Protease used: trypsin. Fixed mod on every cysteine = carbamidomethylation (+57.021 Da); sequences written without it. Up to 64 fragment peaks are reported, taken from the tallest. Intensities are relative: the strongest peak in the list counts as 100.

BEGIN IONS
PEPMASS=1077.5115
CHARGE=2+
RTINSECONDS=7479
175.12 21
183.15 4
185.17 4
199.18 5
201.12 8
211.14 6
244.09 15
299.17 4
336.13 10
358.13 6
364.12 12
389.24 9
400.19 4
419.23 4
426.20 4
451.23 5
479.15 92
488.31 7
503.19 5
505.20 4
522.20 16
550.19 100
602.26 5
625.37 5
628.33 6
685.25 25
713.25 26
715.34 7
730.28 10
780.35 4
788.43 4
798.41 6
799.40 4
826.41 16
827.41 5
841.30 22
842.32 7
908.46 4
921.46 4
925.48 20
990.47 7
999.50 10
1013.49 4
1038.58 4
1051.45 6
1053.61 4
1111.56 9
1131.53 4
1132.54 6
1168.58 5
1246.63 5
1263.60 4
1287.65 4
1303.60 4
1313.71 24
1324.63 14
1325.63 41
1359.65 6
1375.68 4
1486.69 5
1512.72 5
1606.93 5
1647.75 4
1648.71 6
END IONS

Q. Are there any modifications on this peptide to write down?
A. Yes. Modification list: cyclisation to pyroglutamate on the N-terminus.

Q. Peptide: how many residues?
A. 18 amino acid residues.

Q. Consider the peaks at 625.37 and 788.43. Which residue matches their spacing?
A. Taking the difference yields 163.06, in agreement with tyrosine (Y), residue mass 163.06.

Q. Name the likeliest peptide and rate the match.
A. (pyro)-QDHDAYQPLLSDYHVLEK (very high)

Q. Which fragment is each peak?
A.
m/z 183.15: int PL-CO
m/z 201.12: int LS
m/z 211.14: int PL
m/z 336.13: a3
m/z 364.12: b3
m/z 389.24: y3
m/z 400.19: int YHV
m/z 479.15: b4
m/z 488.31: y4
m/z 503.19: int SDYH
m/z 522.20: a5
m/z 550.19: b5
m/z 625.37: y5
m/z 685.25: a6
m/z 713.25: b6
m/z 788.43: y6
m/z 841.30: b7
m/z 1013.49: y17-NH3++
m/z 1051.45: b9
m/z 1313.71: y11
m/z 1648.71: b14-H2O

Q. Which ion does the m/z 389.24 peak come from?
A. m/z 389.24 corresponds to y3, i.e. the last 3 residues (LEK), charge 1+.

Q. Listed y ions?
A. y3, y4, y5, y6 and y11.

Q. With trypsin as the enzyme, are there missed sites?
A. No.

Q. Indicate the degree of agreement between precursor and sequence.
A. Calculated m/z 1077.5106 implies an error of +0.9 ppm.